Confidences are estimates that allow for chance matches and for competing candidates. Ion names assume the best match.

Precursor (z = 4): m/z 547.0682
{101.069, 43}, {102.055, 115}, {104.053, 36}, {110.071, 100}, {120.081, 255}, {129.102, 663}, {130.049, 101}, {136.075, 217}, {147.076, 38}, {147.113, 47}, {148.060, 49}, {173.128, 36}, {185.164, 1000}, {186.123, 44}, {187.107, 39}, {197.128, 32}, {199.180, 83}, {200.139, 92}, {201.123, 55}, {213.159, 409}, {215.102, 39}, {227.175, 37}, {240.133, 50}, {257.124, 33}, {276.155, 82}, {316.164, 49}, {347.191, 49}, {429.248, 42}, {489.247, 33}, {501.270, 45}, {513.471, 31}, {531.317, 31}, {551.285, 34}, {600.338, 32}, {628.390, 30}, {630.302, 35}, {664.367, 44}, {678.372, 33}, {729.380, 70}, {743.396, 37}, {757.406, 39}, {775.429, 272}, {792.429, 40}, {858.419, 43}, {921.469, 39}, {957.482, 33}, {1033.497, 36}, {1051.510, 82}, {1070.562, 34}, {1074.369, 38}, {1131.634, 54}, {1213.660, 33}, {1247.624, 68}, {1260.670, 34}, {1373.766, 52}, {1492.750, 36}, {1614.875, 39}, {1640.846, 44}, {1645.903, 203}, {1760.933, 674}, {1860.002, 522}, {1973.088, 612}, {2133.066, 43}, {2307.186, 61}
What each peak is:
148.06 → y1+
276.16 → y2+
347.19 → y3+
531.32 → y5+
678.37 → y6+
775.43 → y7+
1131.63 → y10+
1260.67 → y11+
1373.77 → y12+
1645.90 → y15+
1760.93 → y16+
1860.00 → y17+
1973.09 → y18+
213.16 → b2+
130.05 → y1-H2O+
185.16 → a2+
186.12 → int GK
187.11 → int VD-CO
199.18 → int II-CO
200.14 → int AK
215.10 → int VD
227.18 → int II
316.16 → int PFA
429.25 → int PFAI
102.06 → imm E
120.08 → imm F
Candidate peptides:
1. VIIVDSGKIEVEKPFAIAKE (near certain)
Error: +1.4 ppm; Matched intensity: 67%; Cleavages seen: 13 of 19; From protein: Peptidyl-prolyl cis-trans isomerase B (Ppib, P24369); Observed mass: 2184.244 Da; Order not fixed by the main ion series: V1-I2, S6-K8, V11-K13, A16-I17

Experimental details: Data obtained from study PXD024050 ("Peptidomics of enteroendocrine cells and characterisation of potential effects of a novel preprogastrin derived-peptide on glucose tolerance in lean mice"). The sample originates from Mus musculus. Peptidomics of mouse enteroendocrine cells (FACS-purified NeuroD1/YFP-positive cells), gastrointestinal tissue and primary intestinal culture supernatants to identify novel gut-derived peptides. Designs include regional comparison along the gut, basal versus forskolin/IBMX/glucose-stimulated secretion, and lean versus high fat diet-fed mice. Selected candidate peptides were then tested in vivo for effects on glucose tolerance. Protease digestion: not performed. The peptides were measured on Q Exactive.